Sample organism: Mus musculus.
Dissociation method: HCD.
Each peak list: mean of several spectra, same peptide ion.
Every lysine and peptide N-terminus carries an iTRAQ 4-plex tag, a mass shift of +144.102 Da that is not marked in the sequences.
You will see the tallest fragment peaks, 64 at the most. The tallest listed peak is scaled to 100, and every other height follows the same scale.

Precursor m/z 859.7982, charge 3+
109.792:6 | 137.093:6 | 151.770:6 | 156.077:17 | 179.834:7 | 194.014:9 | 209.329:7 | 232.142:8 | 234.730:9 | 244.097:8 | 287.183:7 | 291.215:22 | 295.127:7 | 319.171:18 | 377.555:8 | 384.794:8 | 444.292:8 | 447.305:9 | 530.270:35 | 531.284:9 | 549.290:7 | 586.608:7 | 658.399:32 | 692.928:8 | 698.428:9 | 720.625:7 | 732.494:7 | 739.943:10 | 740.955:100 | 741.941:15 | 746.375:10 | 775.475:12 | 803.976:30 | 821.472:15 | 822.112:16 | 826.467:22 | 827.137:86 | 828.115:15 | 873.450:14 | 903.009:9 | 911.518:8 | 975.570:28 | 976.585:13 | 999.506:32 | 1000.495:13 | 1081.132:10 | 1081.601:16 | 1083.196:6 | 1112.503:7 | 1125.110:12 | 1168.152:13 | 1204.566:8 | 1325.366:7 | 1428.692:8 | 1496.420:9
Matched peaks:
- 291.215: y1
- 447.305: y3
- 658.399: y5
- 740.955: y12++
- 232.142: b1
- 319.171: b2
- 530.270: b4
- 873.450: b7
- 775.475: y13-H3PO4++
- 803.976: y14-H3PO4++
- 975.570: y17-H3PO4++
- 1081.132: y19-H3PO4++
- 999.506: b9-H3PO4
- 911.518: b16-H3PO4++
- 1000.495: b17-NH3++
- 827.137: precursor-H3PO4+++
ID: SSPNPFVGS(ph)PPKGLSVPNGVK, probability 90% / SSPNPFVGSPPKGLS(ph)VPNGVK, probability 5%
Formula: C105[13C]9H186N28[15N]3O34P | Matched intensity: 55% | Species: Mus musculus | Stretches of unproven order: P3-N4, P5-V7, G8-S9, P10-V16, P17-N18, G19-V20